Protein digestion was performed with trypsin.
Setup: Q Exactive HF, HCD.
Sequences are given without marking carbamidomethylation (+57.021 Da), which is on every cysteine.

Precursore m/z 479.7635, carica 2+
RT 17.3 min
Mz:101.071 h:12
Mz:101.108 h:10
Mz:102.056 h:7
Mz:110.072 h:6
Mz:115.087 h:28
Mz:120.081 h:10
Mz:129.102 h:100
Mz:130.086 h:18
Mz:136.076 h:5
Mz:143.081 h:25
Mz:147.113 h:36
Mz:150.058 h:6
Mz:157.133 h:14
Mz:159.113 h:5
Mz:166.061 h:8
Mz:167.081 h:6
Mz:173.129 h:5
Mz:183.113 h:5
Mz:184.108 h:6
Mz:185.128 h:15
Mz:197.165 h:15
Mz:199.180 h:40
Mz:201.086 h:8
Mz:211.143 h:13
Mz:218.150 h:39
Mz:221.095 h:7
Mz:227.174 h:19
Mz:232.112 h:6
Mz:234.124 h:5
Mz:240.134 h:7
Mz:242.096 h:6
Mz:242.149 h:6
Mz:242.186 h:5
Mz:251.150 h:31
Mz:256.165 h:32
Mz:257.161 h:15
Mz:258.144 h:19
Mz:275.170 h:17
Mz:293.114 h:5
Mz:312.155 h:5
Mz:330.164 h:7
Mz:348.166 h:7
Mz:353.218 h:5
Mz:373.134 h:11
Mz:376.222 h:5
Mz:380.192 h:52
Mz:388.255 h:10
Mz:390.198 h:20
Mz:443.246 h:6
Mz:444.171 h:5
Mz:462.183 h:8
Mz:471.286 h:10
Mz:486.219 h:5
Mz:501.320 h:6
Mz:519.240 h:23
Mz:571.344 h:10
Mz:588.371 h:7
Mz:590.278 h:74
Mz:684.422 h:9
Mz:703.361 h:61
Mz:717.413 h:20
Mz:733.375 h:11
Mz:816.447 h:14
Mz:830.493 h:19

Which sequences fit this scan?
AAILAEGDAK
How sure: 0.99

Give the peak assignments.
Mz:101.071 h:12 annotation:n/a
Mz:101.108 h:10 annotation:Imm-K
Mz:102.056 h:7 annotation:Imm-E
Mz:110.072 h:6 annotation:n/a
Mz:115.087 h:28 annotation:a2
Mz:120.081 h:10 annotation:n/a
Mz:129.102 h:100 annotation:y1-H2O
Mz:130.086 h:18 annotation:y1-NH3
Mz:136.076 h:5 annotation:n/a
Mz:143.081 h:25 annotation:b2
Mz:147.113 h:36 annotation:y1
Mz:150.058 h:6 annotation:n/a
Mz:157.133 h:14 annotation:n/a
Mz:159.113 h:5 annotation:n/a
Mz:166.061 h:8 annotation:n/a
Mz:167.081 h:6 annotation:n/a
Mz:173.129 h:5 annotation:n/a
Mz:183.113 h:5 annotation:n/a
Mz:184.108 h:6 annotation:n/a
Mz:185.128 h:15 annotation:n/a
Mz:197.165 h:15 annotation:n/a
Mz:199.180 h:40 annotation:n/a
Mz:201.086 h:8 annotation:n/a
Mz:211.143 h:13 annotation:n/a
Mz:218.150 h:39 annotation:y2
Mz:221.095 h:7 annotation:n/a
Mz:227.174 h:19 annotation:n/a
Mz:232.112 h:6 annotation:n/a
Mz:234.124 h:5 annotation:n/a
Mz:240.134 h:7 annotation:n/a
Mz:242.096 h:6 annotation:n/a
Mz:242.149 h:6 annotation:n/a
Mz:242.186 h:5 annotation:n/a
Mz:251.150 h:31 annotation:n/a
Mz:256.165 h:32 annotation:b3
Mz:257.161 h:15 annotation:n/a
Mz:258.144 h:19 annotation:n/a
Mz:275.170 h:17 annotation:n/a
Mz:293.114 h:5 annotation:n/a
Mz:312.155 h:5 annotation:n/a
Mz:330.164 h:7 annotation:n/a
Mz:348.166 h:7 annotation:n/a
Mz:353.218 h:5 annotation:n/a
Mz:373.134 h:11 annotation:int AEGD
Mz:376.222 h:5 annotation:n/a
Mz:380.192 h:52 annotation:n/a
Mz:388.255 h:10 annotation:n/a
Mz:390.198 h:20 annotation:y4
Mz:443.246 h:6 annotation:n/a
Mz:444.171 h:5 annotation:n/a
Mz:462.183 h:8 annotation:n/a
Mz:471.286 h:10 annotation:n/a
Mz:486.219 h:5 annotation:n/a
Mz:501.320 h:6 annotation:n/a
Mz:519.240 h:23 annotation:y5
Mz:571.344 h:10 annotation:n/a
Mz:588.371 h:7 annotation:n/a
Mz:590.278 h:74 annotation:y6
Mz:684.422 h:9 annotation:n/a
Mz:703.361 h:61 annotation:y7
Mz:717.413 h:20 annotation:n/a
Mz:733.375 h:11 annotation:n/a
Mz:816.447 h:14 annotation:y8
Mz:830.493 h:19 annotation:n/a
Apparently also in the isolation window: KLESIIQK [z=2] - b2 242.19, y2 275.17, y3 388.26, b5 571.34, y5 588.37, y6 717.41, y7 830.49